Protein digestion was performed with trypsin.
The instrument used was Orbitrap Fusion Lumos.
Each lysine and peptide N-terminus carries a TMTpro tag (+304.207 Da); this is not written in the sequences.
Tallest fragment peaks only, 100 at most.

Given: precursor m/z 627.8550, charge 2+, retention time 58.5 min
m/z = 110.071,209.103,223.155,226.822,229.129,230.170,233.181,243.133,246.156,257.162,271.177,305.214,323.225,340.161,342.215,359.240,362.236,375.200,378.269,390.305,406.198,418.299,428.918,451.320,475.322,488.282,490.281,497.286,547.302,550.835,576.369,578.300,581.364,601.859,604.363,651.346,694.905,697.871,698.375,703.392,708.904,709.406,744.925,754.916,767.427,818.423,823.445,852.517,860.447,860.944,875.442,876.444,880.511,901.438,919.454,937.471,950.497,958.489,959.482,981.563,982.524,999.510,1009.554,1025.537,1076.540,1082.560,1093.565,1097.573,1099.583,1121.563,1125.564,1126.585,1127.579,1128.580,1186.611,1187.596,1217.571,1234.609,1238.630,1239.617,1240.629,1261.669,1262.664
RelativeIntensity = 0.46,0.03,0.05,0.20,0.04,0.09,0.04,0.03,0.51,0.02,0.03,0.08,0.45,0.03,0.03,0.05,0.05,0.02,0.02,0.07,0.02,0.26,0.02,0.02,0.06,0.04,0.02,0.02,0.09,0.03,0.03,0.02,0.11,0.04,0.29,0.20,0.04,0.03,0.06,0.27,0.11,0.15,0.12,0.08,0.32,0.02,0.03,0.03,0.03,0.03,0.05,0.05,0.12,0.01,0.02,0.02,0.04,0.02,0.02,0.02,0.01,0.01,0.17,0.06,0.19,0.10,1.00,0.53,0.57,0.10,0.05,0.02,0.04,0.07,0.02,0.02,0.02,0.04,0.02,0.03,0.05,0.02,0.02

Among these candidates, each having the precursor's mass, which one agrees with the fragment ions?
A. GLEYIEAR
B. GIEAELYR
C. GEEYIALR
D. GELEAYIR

Pick A, GLEYIEAR.

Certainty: 0.99
Peak assignments: y2-NH3 (229.129), y2 (246.156), whole tag (305.214), b1 (362.236), y3 (375.200), int(LEY) (406.198), b2 (475.322), y4 (488.282), a3 (576.369), b3 (604.363), y5 (651.346), b4 (767.427), a5 (852.517), y7-NH3 (876.444), b5 (880.511), a6 (981.563), b6 (1009.554)